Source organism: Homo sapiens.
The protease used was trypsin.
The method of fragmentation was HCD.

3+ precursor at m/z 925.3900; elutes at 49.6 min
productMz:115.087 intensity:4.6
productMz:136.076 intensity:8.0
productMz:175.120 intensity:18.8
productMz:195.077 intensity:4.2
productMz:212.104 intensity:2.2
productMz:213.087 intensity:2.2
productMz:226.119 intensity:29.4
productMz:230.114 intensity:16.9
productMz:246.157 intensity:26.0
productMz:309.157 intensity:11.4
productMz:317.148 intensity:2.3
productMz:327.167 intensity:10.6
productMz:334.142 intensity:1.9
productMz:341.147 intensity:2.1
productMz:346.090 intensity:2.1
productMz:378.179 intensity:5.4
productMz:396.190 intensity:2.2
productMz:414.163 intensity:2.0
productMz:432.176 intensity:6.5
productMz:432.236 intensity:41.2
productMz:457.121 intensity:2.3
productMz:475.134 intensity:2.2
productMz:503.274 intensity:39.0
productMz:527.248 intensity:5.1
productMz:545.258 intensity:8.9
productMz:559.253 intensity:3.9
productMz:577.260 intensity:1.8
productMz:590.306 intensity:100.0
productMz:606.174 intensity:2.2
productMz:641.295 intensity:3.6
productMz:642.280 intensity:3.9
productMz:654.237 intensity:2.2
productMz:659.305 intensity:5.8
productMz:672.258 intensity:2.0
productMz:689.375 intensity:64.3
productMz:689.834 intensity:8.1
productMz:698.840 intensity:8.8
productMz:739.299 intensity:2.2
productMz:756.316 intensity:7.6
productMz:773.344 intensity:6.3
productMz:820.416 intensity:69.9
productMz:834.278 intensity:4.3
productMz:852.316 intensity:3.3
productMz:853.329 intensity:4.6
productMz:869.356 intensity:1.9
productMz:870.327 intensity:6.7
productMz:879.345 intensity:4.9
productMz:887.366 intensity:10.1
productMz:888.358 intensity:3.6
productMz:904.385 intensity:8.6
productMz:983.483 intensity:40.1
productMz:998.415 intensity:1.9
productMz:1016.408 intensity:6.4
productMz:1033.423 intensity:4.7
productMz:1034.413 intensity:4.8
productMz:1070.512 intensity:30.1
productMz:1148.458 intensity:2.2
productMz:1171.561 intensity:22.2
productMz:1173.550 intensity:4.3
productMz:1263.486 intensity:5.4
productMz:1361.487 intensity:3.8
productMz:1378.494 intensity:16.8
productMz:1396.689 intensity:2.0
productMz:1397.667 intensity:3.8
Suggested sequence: TQSDLNNMEDDDPQTSYMVSAWAR
ID confidence: strong, 90%
Lower-ranked matches: n/a
Elemental formula: C114H172N32O45S2
Theoretical neutral mass: 2773.1596 Da
Precursor mass error: -4.1 ppm
Intensity explained: 87%
Measured neutral mass: 2773.148 Da
Order taken from the database: T1-Q2, P13-Q14
Peak assignments:
m/z 136.08: immonium Y
m/z 175.12: y1
m/z 212.10: b2-H2O
m/z 213.09: b2-NH3
m/z 226.12: int PQ
m/z 230.11: b2
m/z 246.16: y2
m/z 309.16: int PQT-H2O
m/z 317.15: b3
m/z 327.17: int PQT
m/z 341.15: int DPQ
m/z 346.09: int DDD
m/z 414.16: b4-H2O
m/z 432.18: b4
m/z 432.24: y3
m/z 475.13: int EDDD
m/z 503.27: y4
m/z 527.25: b5-H2O
m/z 545.26: b5
m/z 577.26: int PQTSY
m/z 590.31: y5
m/z 641.30: b6-H2O
m/z 642.28: b6-NH3
m/z 659.31: b6
m/z 689.38: y6
m/z 689.83: y12-H2O^2+
m/z 698.84: y12^2+
m/z 756.32: b7-NH3
m/z 773.34: b7
m/z 820.42: y7
m/z 887.37: b8-NH3
m/z 904.39: b8
m/z 983.48: y8
m/z 1016.41: b9-NH3
m/z 1033.42: b9
m/z 1070.51: y9
m/z 1148.46: b10
m/z 1171.56: y10
m/z 1263.49: b11
m/z 1361.49: b12-NH3